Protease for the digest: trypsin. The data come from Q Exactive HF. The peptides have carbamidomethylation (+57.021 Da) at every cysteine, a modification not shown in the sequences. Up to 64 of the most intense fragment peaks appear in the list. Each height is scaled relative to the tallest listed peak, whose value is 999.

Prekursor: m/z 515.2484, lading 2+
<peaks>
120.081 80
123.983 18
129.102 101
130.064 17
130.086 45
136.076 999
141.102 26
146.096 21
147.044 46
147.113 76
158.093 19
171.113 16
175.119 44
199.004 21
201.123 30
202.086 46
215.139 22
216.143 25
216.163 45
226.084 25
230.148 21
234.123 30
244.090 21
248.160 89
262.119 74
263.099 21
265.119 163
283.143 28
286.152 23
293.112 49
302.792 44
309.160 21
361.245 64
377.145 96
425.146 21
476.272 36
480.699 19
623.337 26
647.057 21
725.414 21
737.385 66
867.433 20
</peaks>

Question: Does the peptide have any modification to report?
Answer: Nope.

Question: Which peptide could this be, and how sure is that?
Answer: YENFDLTK
Confidence in the match: almost certain

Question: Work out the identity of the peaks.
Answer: [(120.081, "imm. F"), (129.102, "y1-H2O"), (130.086, "y1-NH3"), (136.076, "imm. Y"), (147.113, "y1"), (215.139, "int LT"), (230.148, "y2-H2O"), (234.123, "int NF-CO"), (248.160, "y2"), (262.119, "int NF"), (265.119, "a2"), (293.112, "b2"), (361.245, "y3"), (377.145, "int NFD"), (476.272, "y4"), (623.337, "y5"), (737.385, "y6")]